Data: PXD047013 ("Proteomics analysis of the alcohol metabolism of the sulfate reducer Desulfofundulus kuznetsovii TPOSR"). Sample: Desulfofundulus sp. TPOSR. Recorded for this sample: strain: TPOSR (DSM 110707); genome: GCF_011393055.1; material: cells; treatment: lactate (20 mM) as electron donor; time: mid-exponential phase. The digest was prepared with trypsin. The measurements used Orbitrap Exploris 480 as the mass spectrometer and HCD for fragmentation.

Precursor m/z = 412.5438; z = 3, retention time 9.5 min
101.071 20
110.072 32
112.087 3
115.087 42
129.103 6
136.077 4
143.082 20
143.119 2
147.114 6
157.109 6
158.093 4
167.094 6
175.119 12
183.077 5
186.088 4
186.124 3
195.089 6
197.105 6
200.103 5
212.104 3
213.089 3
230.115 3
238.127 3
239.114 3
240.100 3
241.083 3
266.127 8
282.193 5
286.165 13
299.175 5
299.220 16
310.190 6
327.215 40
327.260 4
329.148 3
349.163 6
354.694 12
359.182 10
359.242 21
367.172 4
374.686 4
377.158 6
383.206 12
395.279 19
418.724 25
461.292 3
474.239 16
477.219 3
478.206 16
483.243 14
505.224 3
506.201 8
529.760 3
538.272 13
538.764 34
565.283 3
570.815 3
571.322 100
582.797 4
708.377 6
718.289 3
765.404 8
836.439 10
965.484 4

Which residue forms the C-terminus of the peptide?
Arginine (R)

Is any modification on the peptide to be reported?
No modification to report.

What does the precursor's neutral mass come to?
The value is 1234.610 Da, the product of (m/z − 1.00728) and 3.

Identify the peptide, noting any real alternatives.
AAQEAGHPDLAR (0.99)

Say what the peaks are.
101.071 [immonium Q], 110.072 [immonium H], 112.087 [immonium R-17], 115.087 [a2], 143.082 [b2], 157.109 [y1-18], 158.093 [y1-17], 167.094 [internal GH-28], 175.119 [y1], 195.089 [internal GH], 200.103 [internal AQ], 213.089 [internal PD], 266.127 [internal AGH], 286.165 [y5(2+)], 329.148 [internal AQE], 354.694 [y6(2+)], 359.242 [y3], 383.206 [y7(2+)], 418.724 [y8(2+)], 474.239 [y9-18(2+)], 483.243 [y9(2+)], 538.272 [y10-18(2+)], 538.764 [y10-17(2+)], 571.322 [y5], 582.797 [y11(2+)], 708.377 [y6], 765.404 [y7], 836.439 [y8], 965.484 [y9]

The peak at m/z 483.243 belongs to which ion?
m/z 483.243 = y9(2+); the last 9 residues (EAGHPDLAR), charge 2+.